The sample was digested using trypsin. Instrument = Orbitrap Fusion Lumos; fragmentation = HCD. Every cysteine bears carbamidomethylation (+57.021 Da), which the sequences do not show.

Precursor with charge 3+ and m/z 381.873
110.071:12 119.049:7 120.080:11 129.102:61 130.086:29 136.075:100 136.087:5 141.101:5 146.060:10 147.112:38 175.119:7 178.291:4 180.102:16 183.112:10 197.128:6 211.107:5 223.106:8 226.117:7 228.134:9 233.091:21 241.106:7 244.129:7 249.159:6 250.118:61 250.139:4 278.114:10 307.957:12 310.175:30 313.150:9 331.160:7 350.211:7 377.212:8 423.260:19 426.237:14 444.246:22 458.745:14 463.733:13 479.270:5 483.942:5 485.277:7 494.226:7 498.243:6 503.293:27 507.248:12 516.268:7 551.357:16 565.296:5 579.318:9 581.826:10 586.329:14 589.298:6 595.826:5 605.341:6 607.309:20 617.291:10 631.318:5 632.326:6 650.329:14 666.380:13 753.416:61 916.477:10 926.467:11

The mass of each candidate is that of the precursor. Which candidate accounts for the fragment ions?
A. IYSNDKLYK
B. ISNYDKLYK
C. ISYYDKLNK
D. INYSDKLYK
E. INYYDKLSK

D, peptide INYSDKLYK. b and y ions matched to peaks: 5 for A, 5 for B, 1 for C, 10 for D and 6 for E.

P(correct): 0.99
Fragment assignments: y1-H2O (129.102), y1-NH3 (130.086), Imm-Y (136.075), y1 (147.112), b2-NH3 (211.107), b2 (228.134), y2 (310.175), internal SDK-H2O (313.150), internal SDK (331.160), y6++ (377.212), y3 (423.260), internal SDKL (444.246), y7++ (458.745), internal YSDK (494.226), y8-NH3++ (507.248), y4 (551.357), y5 (666.380), y6 (753.416), y7 (916.477)